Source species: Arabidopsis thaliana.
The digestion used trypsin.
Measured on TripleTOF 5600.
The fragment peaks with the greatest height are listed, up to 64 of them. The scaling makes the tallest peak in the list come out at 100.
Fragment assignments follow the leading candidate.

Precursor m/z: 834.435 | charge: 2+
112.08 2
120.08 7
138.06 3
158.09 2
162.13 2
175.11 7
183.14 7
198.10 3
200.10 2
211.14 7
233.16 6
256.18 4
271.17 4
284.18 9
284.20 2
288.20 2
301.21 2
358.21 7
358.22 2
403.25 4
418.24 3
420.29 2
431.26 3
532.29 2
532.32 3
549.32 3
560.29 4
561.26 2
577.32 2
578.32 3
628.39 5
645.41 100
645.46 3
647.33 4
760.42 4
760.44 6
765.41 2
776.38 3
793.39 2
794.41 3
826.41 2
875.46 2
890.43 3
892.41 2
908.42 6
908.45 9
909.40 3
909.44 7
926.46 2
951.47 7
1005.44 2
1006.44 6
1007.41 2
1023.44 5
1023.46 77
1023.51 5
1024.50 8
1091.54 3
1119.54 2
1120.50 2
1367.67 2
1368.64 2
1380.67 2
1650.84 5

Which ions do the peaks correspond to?
288.20 -> y2; 645.41 -> y5; 760.44 -> y6; 875.46 -> y7; 1091.54 -> y9; 1367.67 -> y11; 301.21 -> b1; 577.32 -> b3; 793.39 -> b5; 908.42 -> b6; 1023.46 -> b7; 1120.50 -> b8; 1380.67 -> b10; 418.24 -> y3-NH3; 628.39 -> y5-NH3; 560.29 -> b3-NH3; 647.33 -> b4-NH3; 776.38 -> b5-NH3; 890.43 -> b6-H2O; 1005.44 -> b7-H2O; 1006.44 -> b7-NH3; 420.29 -> a2; 549.32 -> a3

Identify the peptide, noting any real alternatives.
(itraq4)-RFESEDDPLFLR
Confidence: 0.99

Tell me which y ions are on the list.
y2, y5, y6, y7, y9 and y11.

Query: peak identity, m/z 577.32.
Ion: b3. m/z: 577.32. Corresponds to the first 3 residues (RFE), charge 1+.

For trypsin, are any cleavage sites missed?
1 in total, after R1.